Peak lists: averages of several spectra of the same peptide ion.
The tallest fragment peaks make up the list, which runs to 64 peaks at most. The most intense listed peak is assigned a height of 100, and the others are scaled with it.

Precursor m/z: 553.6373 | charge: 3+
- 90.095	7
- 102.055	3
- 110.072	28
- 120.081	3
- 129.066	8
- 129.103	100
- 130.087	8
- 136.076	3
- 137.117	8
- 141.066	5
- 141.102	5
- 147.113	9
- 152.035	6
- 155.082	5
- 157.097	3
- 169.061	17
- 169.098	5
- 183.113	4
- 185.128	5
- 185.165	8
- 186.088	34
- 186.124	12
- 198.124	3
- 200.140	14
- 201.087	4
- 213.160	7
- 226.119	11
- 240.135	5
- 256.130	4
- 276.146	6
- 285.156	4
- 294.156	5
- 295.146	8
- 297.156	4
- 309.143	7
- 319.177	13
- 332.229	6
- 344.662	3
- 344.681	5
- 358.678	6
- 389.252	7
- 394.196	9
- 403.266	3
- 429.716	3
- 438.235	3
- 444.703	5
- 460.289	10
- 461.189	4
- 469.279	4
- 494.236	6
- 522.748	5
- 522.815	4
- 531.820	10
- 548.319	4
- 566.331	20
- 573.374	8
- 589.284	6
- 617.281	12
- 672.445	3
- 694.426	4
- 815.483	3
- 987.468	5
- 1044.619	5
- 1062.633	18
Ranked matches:
  GVHEGHVAAEVIAGK[Carbamidomethyl]K (0.99)
Protein: Dihydrolipoyl dehydrogenase (lpdA, P0A9P0)
Order taken from the database: G1-V2, E4-H6
Fragment assignments: 147.113: y1 | 332.229: y2 | 389.252: y3 | 460.289: y4 | 573.374: y5 | 672.445: y6 | 157.097: b2 | 294.156: b3 | 617.281: b6 | 309.143: b6²⁺ | 358.678: b7²⁺ | 394.196: b8²⁺ | 429.716: b9²⁺ | 987.468: b10 | 494.236: b10²⁺ | 130.087: y1-NH3 | 276.146: b3-H2O | 129.103: a2 | 589.284: a6 | 129.066: internal AG | 185.128: internal IA | 185.165: internal VI-CO | 201.087: internal AE | 213.160: internal VI | 461.189: internal HEGH | 102.055: imm E | 110.072: imm H

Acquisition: The sample under study is from Escherichia coli. Ion dissociation was performed by HCD.